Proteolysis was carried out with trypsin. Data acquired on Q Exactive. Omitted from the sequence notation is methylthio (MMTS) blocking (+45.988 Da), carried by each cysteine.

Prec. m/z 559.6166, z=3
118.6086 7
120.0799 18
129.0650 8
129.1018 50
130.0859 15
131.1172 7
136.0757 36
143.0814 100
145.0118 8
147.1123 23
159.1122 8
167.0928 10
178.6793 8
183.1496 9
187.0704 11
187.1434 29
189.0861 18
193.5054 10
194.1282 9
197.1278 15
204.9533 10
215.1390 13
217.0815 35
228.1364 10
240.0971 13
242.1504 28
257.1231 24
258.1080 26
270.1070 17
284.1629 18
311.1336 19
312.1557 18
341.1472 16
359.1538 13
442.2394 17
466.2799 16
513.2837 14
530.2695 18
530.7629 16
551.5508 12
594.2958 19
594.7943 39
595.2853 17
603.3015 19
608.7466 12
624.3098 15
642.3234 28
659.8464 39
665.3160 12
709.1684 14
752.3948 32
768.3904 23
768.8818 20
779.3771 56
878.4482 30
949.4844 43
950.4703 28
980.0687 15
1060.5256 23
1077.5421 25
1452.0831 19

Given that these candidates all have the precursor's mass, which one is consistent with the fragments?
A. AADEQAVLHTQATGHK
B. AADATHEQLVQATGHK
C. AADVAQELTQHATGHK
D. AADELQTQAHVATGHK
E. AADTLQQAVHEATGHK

Result: E, AADTLQQAVHEATGHK.

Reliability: firm
Matched peaks: 147.11 = y1; 442.24 = y4; 513.28 = y5; 642.32 = y6; 779.38 = y7; 878.45 = y8; 949.48 = y9; 1077.54 = y10; 603.30 = y11(2+); 659.85 = y12(2+); 143.08 = b2; 258.11 = b3; 359.15 = b4; 129.10 = y1-H2O; 130.09 = y1-NH3; 624.31 = y6-H2O; 1060.53 = y10-NH3; 530.27 = y10-H2O(2+); 530.76 = y10-NH3(2+); 594.30 = y11-H2O(2+); 594.79 = y11-NH3(2+); 240.10 = b3-H2O; 341.15 = b4-H2O; 187.07 = AD internal; 187.14 = TL-CO internal; 189.09 = DT-CO internal; 197.13 = TL-H2O internal; 215.14 = TL internal; 217.08 = DT internal; 242.15 = LQ internal; 257.12 = QQ internal